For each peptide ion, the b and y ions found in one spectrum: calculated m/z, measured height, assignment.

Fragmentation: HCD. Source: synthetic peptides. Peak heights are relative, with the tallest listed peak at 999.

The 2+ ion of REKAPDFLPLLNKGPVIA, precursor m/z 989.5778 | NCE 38
m/z:203.139, relInt:150, id:y2
m/z:286.151, relInt:90, id:b2
m/z:399.260, relInt:100, id:y4
m/z:414.246, relInt:130, id:b3
m/z:456.282, relInt:60, id:y5
m/z:485.283, relInt:200, id:b4
m/z:527.788, relInt:250, id:b9++
m/z:582.336, relInt:40, id:b5
m/z:584.377, relInt:130, id:y6
m/z:640.872, relInt:60, id:b11++
m/z:697.363, relInt:999, id:b6
m/z:697.893, relInt:30, id:b12++
m/z:761.941, relInt:30, id:b13++
m/z:790.451, relInt:180, id:b14++
m/z:838.978, relInt:60, id:b15++
m/z:844.431, relInt:260, id:b7
m/z:888.512, relInt:50, id:b16++
m/z:957.515, relInt:609, id:b8
m/z:1021.640, relInt:50, id:y10
m/z:1054.568, relInt:60, id:b9
m/z:1167.652, relInt:200, id:b10
m/z:1280.736, relInt:240, id:b11
m/z:1394.779, relInt:310, id:b12
m/z:1522.874, relInt:140, id:b13
m/z:1579.896, relInt:80, id:b14

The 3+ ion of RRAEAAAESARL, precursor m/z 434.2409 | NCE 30
m/z:132.102, relInt:166, id:y1
m/z:157.108, relInt:83, id:b2++
m/z:257.148, relInt:853, id:b4++
m/z:292.667, relInt:229, id:b5++
m/z:328.185, relInt:229, id:b6++
m/z:359.240, relInt:166, id:y3
m/z:363.704, relInt:333, id:b7++
m/z:428.225, relInt:958, id:b8++
m/z:446.272, relInt:999, id:y4
m/z:471.741, relInt:583, id:b9++
m/z:507.260, relInt:437, id:b10++
m/z:575.315, relInt:770, id:y5
m/z:646.352, relInt:624, id:y6
m/z:717.389, relInt:333, id:y7
m/z:788.426, relInt:333, id:y8

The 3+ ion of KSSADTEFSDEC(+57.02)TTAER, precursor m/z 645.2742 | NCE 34
m/z:175.119, relInt:380, id:y1
m/z:216.134, relInt:80, id:b2
m/z:304.162, relInt:250, id:y2
m/z:369.166, relInt:40, id:y6++
m/z:374.203, relInt:40, id:b4
m/z:375.199, relInt:360, id:y3
m/z:476.246, relInt:639, id:y4
m/z:489.230, relInt:210, id:b5
m/z:577.294, relInt:999, id:y5
m/z:590.278, relInt:180, id:b6
m/z:719.321, relInt:969, id:b7
m/z:737.325, relInt:819, id:y6
m/z:866.389, relInt:639, id:b8
m/z:953.421, relInt:130, id:b9
m/z:981.394, relInt:350, id:y8
m/z:1068.448, relInt:689, id:b10
m/z:1197.491, relInt:130, id:b11
m/z:1215.495, relInt:30, id:y10

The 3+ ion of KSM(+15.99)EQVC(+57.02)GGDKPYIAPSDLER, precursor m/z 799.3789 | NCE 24
m/z:175.119, relInt:182, id:y1
m/z:417.246, relInt:272, id:y3
m/z:492.212, relInt:91, id:b4
m/z:580.801, relInt:636, id:y10++
m/z:618.771, relInt:182, id:b11++
m/z:644.848, relInt:363, id:y11++
m/z:667.297, relInt:91, id:b12++
m/z:716.357, relInt:999, id:y6
m/z:719.339, relInt:363, id:b6
m/z:748.829, relInt:182, id:b13++
m/z:759.383, relInt:91, id:y14++
m/z:787.394, relInt:999, id:y7
m/z:805.371, relInt:363, id:b14++
m/z:839.399, relInt:182, id:y15++
m/z:840.890, relInt:454, id:b15++
m/z:879.370, relInt:182, id:b7
m/z:888.933, relInt:182, id:y16++
m/z:900.479, relInt:545, id:y8
m/z:952.962, relInt:91, id:y17++
m/z:990.445, relInt:182, id:b18++
m/z:1017.483, relInt:91, id:y18++
m/z:1063.542, relInt:272, id:y9
m/z:1108.440, relInt:454, id:b10
m/z:1134.517, relInt:363, id:y20++
m/z:1160.595, relInt:999, id:y10
m/z:1236.535, relInt:182, id:b11

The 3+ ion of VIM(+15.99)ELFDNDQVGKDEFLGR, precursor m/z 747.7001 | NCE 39
m/z:175.119, relInt:150, id:y1
m/z:213.160, relInt:270, id:b2
m/z:232.140, relInt:220, id:y2
m/z:345.224, relInt:150, id:y3
m/z:360.195, relInt:160, id:b3
m/z:432.732, relInt:10, id:y7++
m/z:461.243, relInt:60, id:y8++
m/z:489.238, relInt:80, id:b4
m/z:492.293, relInt:230, id:y4
m/z:510.777, relInt:20, id:y9++
m/z:574.807, relInt:30, id:y10++
m/z:621.336, relInt:509, id:y5
m/z:632.320, relInt:40, id:y11++
m/z:689.341, relInt:90, id:y12++
m/z:736.362, relInt:410, id:y6
m/z:746.855, relInt:80, id:y13++
m/z:820.389, relInt:100, id:y14++
m/z:864.457, relInt:130, id:y7
m/z:876.931, relInt:40, id:y15++
m/z:921.479, relInt:999, id:y8
m/z:1020.547, relInt:360, id:y9
m/z:1148.606, relInt:150, id:y10
m/z:1263.633, relInt:70, id:y11
m/z:1377.676, relInt:90, id:y12
m/z:1492.703, relInt:90, id:y13
m/z:1639.771, relInt:50, id:y14

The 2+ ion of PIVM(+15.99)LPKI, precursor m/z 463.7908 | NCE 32
m/z:132.102, relInt:230, id:y1
m/z:211.144, relInt:619, id:b2
m/z:260.197, relInt:200, id:y2
m/z:310.213, relInt:180, id:b3
m/z:357.250, relInt:999, id:y3
m/z:398.243, relInt:40, id:b7++
m/z:457.248, relInt:559, id:b4
m/z:470.334, relInt:240, id:y4
m/z:570.332, relInt:490, id:b5
m/z:617.369, relInt:300, id:y5
m/z:667.385, relInt:80, id:b6
m/z:716.438, relInt:839, id:y6
m/z:795.480, relInt:40, id:b7
m/z:829.522, relInt:340, id:y7

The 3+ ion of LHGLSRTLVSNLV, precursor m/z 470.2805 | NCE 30
m/z:118.086, relInt:569, id:y1
m/z:231.170, relInt:90, id:y2
m/z:251.150, relInt:659, id:b2
m/z:308.172, relInt:80, id:b3
m/z:383.222, relInt:80, id:b7++
m/z:421.256, relInt:50, id:b4
m/z:439.764, relInt:310, id:b8++
m/z:489.298, relInt:460, id:b9++
m/z:532.814, relInt:420, id:b10++
m/z:589.836, relInt:999, id:b11++
m/z:646.378, relInt:110, id:b12++
m/z:765.437, relInt:10, id:b7
m/z:878.521, relInt:50, id:b8
m/z:977.589, relInt:50, id:b9
m/z:1064.621, relInt:60, id:b10
m/z:1178.664, relInt:160, id:b11

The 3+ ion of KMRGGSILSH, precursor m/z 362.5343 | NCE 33
m/z:156.077, relInt:999, id:y1
m/z:243.109, relInt:290, id:y2
m/z:309.163, relInt:20, id:b6++
m/z:356.193, relInt:80, id:y3
m/z:365.705, relInt:20, id:b7++
m/z:413.730, relInt:20, id:y8++
m/z:479.250, relInt:130, id:y9++
m/z:617.319, relInt:30, id:b6
m/z:670.352, relInt:10, id:y7
m/z:730.403, relInt:40, id:b7
m/z:826.453, relInt:20, id:y8

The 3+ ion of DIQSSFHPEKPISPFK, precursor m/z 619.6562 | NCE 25
m/z:147.113, relInt:20, id:y1
m/z:229.118, relInt:270, id:b2
m/z:344.705, relInt:20, id:y6++
m/z:357.177, relInt:100, id:b3
m/z:391.234, relInt:40, id:y3
m/z:444.209, relInt:30, id:b4
m/z:478.266, relInt:20, id:y4
m/z:521.800, relInt:80, id:y9++
m/z:590.330, relInt:40, id:y10++
m/z:663.864, relInt:50, id:y11++
m/z:678.309, relInt:20, id:b6
m/z:688.403, relInt:60, id:y6
m/z:707.380, relInt:150, id:y12++
m/z:750.896, relInt:879, id:y13++
m/z:814.925, relInt:999, id:y14++
m/z:1042.593, relInt:100, id:y9

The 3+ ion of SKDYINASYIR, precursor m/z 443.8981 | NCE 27
m/z:175.119, relInt:160, id:y1
m/z:216.134, relInt:110, id:b2
m/z:226.137, relInt:60, id:y3++
m/z:269.653, relInt:40, id:y4++
m/z:288.203, relInt:370, id:y2
m/z:305.171, relInt:30, id:y5++
m/z:331.161, relInt:80, id:b3
m/z:361.179, relInt:90, id:b6++
m/z:362.193, relInt:20, id:y6++
m/z:396.698, relInt:70, id:b7++
m/z:451.266, relInt:969, id:y3
m/z:494.225, relInt:460, id:b4
m/z:538.298, relInt:999, id:y4
m/z:607.309, relInt:230, id:b5
m/z:609.336, relInt:559, id:y5
m/z:621.828, relInt:20, id:y10++
m/z:721.352, relInt:120, id:b6
m/z:723.378, relInt:420, id:y6
m/z:792.389, relInt:60, id:b7

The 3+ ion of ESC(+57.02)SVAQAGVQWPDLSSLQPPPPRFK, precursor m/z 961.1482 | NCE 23
m/z:419.750, relInt:353, id:y7++
m/z:464.145, relInt:59, id:b4
m/z:563.213, relInt:118, id:b5
m/z:741.409, relInt:59, id:y13++
m/z:789.936, relInt:176, id:y14++
m/z:833.346, relInt:59, id:b8
m/z:838.493, relInt:411, id:y7
m/z:882.975, relInt:176, id:y15++
m/z:947.005, relInt:235, id:y16++
m/z:996.539, relInt:59, id:y17++
m/z:1025.049, relInt:588, id:y18++
m/z:1060.568, relInt:588, id:y19++
m/z:1124.597, relInt:411, id:y20++
m/z:1160.116, relInt:999, id:y21++
m/z:1209.650, relInt:176, id:y22++
m/z:1253.166, relInt:176, id:y23++
m/z:1578.864, relInt:118, id:y14

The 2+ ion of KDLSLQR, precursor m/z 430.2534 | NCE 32
m/z:175.119, relInt:330, id:y1
m/z:244.129, relInt:50, id:b2
m/z:303.178, relInt:50, id:y2
m/z:357.213, relInt:50, id:b3
m/z:366.206, relInt:50, id:y6++
m/z:416.262, relInt:90, id:y3
m/z:503.294, relInt:370, id:y4
m/z:616.378, relInt:579, id:y5
m/z:731.405, relInt:999, id:y6

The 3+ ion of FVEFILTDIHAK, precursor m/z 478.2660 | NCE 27
m/z:147.113, relInt:30, id:y1
m/z:218.150, relInt:70, id:y2
m/z:234.650, relInt:20, id:y4++
m/z:247.144, relInt:320, id:b2
m/z:292.164, relInt:20, id:y5++
m/z:342.687, relInt:120, id:y6++
m/z:355.209, relInt:150, id:y3
m/z:376.187, relInt:300, id:b3
m/z:399.229, relInt:110, id:y7++
m/z:455.771, relInt:60, id:y8++
m/z:468.293, relInt:220, id:y4
m/z:523.255, relInt:250, id:b4
m/z:529.306, relInt:80, id:y9++
m/z:583.320, relInt:350, id:y5
m/z:593.827, relInt:100, id:y10++
m/z:636.339, relInt:130, id:b5
m/z:643.361, relInt:50, id:y11++
m/z:684.367, relInt:999, id:y6
m/z:749.423, relInt:20, id:b6
m/z:797.452, relInt:709, id:y7
m/z:910.536, relInt:220, id:y8
m/z:1057.604, relInt:60, id:y9